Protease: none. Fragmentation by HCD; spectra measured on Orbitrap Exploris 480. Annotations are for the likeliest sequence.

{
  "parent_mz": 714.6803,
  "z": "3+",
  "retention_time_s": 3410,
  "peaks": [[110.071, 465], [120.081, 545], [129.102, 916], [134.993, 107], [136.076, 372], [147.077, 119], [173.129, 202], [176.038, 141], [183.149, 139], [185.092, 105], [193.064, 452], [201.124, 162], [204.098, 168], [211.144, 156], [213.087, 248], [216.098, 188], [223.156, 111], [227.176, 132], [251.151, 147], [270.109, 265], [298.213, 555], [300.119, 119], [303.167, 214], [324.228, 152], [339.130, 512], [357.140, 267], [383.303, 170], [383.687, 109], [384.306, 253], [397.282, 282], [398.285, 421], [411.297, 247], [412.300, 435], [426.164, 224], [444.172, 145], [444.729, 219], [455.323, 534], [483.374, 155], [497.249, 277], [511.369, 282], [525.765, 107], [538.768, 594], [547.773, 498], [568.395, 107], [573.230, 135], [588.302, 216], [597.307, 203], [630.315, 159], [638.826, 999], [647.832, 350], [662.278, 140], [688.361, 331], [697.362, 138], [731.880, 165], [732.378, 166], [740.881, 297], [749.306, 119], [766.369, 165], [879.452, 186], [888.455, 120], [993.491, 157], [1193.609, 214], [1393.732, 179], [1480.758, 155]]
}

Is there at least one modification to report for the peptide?
No, none.

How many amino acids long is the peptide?
21 residues long.

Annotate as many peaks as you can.
y2 = 193.064, y7 = 662.278, y8 = 749.306, b2 = 251.151, b7 = 766.369, b7²⁺ = 383.687, b8 = 879.452, b9 = 993.491, b9²⁺ = 497.249, b10²⁺ = 547.773, b11 = 1193.609, b11²⁺ = 597.307, b12²⁺ = 647.832, b13 = 1393.732, b13²⁺ = 697.362, b14 = 1480.758, b14²⁺ = 740.881, b10-H2O²⁺ = 538.768, b11-H2O²⁺ = 588.302, b12-H2O²⁺ = 638.826, b13-H2O²⁺ = 688.361, b14-H2O²⁺ = 731.880, a2 = 223.156, int(TV-CO) = 173.129, int(SP) = 185.092, int(TV) = 201.124, int(PD) = 213.087, int(NT) = 216.098, int(PDG) = 270.109, int(SPD) = 300.119, int(SPDG) = 357.140, int(PDGSLC) = 573.230, immonium H = 110.071, immonium Y = 136.076, b14-H2O²⁺ iso1 = 732.378

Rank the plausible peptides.
HIGHTGYLNTVTVSPDGSLCA, 99%